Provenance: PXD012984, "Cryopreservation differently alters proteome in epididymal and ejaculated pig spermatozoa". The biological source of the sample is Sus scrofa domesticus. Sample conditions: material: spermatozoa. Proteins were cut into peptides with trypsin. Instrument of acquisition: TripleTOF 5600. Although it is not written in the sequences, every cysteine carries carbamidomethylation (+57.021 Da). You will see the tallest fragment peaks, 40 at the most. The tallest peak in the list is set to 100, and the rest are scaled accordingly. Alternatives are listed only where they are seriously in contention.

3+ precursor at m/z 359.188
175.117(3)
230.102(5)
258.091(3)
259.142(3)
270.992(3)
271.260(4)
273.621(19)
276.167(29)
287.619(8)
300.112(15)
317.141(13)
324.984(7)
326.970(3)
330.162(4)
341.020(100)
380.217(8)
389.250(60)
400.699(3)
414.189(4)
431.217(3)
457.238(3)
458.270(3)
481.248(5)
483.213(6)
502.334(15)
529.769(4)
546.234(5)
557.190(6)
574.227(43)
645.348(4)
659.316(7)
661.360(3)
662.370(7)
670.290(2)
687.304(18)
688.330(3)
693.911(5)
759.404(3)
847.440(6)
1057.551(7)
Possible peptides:
* CRPCLLTR (prob. 0.99)
PTMs: only the fixed ones; Elemental formula: C43H78N16O12S2; Calculated mass: 1074.5427 Da; Explained intensity: 57%; Cleavages seen: 7 of 7; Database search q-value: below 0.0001; Measured neutral mass: 1074.542 Da
Fragment assignments: 175.117 -> y1 | 258.091 -> int(PC) | 259.142 -> y2-NH3 | 276.167 -> y2 | 287.619 -> b4^2 | 300.112 -> b2-NH3 | 317.141 -> b2 | 380.217 -> y6^2 | 389.250 -> y3 | 400.699 -> b6^2 | 414.189 -> b3 | 458.270 -> y7^2 | 502.334 -> y4 | 557.190 -> b4-NH3 | 574.227 -> b4 | 645.348 -> y5-NH3 | 659.316 -> a5 | 662.370 -> y5 | 670.290 -> b5-NH3 | 687.304 -> b5 | 759.404 -> y6